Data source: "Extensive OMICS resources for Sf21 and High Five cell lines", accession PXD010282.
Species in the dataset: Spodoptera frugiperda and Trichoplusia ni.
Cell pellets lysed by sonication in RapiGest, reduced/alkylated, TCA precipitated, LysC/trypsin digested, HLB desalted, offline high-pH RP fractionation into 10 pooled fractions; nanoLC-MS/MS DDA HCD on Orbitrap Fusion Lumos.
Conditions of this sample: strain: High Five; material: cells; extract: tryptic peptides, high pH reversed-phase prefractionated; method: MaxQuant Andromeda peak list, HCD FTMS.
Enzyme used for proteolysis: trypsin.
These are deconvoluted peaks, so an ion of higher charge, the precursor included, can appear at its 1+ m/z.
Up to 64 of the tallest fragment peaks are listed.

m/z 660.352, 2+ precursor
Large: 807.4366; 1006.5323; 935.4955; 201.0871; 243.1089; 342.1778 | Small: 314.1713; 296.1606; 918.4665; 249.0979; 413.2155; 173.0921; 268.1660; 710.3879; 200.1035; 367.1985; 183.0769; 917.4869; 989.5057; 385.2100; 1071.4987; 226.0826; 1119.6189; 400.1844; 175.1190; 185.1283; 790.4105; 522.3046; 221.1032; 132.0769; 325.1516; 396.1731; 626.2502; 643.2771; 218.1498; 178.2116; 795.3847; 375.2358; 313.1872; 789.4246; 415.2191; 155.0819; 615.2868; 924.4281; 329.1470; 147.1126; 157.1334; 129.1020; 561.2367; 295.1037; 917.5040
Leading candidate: EAIAQPSTFSLR [firm]
Modifications: none | Elemental formula: C58H94N16O19 | Protein match: Probable RNA-binding protein CG14230 (LOC113495090, A0A7E5VMD2) | Species: Trichoplusia ni | Observed mass: 1318.689 Da | Order not shown by the fragments: E1-A2, S7-T8, S10-L11
Ions assigned:
175.1190: y1+
375.2358: y3+
522.3046: y4+
710.3879: y6+
807.4366: y7+
935.4955: y8+
1006.5323: y9+
1119.6189: y10+
201.0871: b2+
314.1713: b3+
385.2100: b4+
789.4246: y7-H2O+
790.4105: y7-NH3+
917.4869: y8-H2O+
918.4665: y8-NH3+
989.5057: y9-NH3+
183.0769: b2-H2O+
296.1606: b3-H2O+
367.1985: b4-H2O+
173.0921: a2+
157.1334: internal AI-CO
185.1283: internal AI
200.1035: internal AQ
313.1872: internal IAQ